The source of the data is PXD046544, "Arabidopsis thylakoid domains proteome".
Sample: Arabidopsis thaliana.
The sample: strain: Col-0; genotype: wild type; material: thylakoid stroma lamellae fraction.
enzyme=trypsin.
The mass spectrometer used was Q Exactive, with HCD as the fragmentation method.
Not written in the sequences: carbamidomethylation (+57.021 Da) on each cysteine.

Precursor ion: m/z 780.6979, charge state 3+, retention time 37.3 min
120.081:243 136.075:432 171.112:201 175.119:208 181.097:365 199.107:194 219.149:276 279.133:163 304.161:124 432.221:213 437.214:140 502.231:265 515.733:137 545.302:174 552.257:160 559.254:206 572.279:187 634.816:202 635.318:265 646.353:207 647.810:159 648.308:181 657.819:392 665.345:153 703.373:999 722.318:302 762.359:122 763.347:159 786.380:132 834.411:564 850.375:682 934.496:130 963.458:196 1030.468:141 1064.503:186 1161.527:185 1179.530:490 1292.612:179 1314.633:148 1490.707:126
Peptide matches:
#1 M(+15.99)PSAVGYQPTLS(+27.99)TEMGTLQER - 85%
Modified residues: oxidation on M1 and formylation on S12; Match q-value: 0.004; From protein: ATP synthase subunit beta, chloroplastic (atpB, P19366); Measured neutral mass: 2339.072 Da; Order taken from the database: M1-V5, P9-T10
Explained peaks: 136.075 [Imm-Y], 171.112 [AV internal], 175.119 [y1], 181.097 [b2-CH4SO], 199.107 [PT internal], 304.161 [y2], 432.221 [y3], 502.231 [b5], 545.302 [y4], 559.254 [b6], 646.353 [y5], 703.373 [y6], 722.318 [b7], 786.380 [b8-CH4SO], 834.411 [y7], 850.375 [b8], 963.458 [y8], 1030.468 [b10-H2O], 1064.503 [y9], 1161.527 [y10-H2O], 1179.530 [y10], 1292.612 [y11], 1490.707 [y13]